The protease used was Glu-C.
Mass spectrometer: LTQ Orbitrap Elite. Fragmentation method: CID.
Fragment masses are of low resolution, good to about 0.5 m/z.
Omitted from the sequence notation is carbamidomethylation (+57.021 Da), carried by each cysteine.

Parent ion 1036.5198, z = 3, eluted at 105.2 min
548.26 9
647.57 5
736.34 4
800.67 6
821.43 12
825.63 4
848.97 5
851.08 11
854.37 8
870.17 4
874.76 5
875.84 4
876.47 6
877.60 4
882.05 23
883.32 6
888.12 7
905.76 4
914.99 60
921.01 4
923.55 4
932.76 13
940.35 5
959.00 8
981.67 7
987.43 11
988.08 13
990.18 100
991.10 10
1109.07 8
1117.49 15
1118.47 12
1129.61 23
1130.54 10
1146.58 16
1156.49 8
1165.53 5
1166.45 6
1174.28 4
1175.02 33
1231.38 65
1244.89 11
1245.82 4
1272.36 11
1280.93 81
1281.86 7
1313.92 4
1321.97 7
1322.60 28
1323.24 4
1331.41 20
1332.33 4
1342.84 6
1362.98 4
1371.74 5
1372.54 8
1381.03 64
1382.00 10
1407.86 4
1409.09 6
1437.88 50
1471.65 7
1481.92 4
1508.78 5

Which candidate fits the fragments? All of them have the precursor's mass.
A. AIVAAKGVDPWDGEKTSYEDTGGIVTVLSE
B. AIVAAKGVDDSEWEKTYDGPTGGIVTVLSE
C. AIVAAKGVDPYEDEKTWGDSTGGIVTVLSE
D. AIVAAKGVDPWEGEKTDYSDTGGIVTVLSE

Answer: B, AIVAAKGVDDSEWEKTYDGPTGGIVTVLSE. Count of matched b and y ions: 11 for A, 24 for B, 10 for C and 11 for D.

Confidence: 99%
Annotated peaks:
  548.26 y_5
  736.34 b_14++
  800.67 b_15++
  821.43 b_24+++
  825.63 b_9
  851.08 b_16++
  854.37 b_25+++
  932.76 b_17++
  940.35 b_10
  990.18 b_18++
  1117.49 b_21++
  1129.61 y_12
  1130.54 y_12 M+1
  1156.49 b_12
  1175.02 b_23++
  1231.38 b_24++
  1280.93 b_25++
  1322.60 b_26-NH3++ or b_26-H2O++
  1331.41 b_26++
  1342.84 b_13
  1381.03 b_27++
  1407.86 y_14
  1471.65 b_14
  1508.78 y_15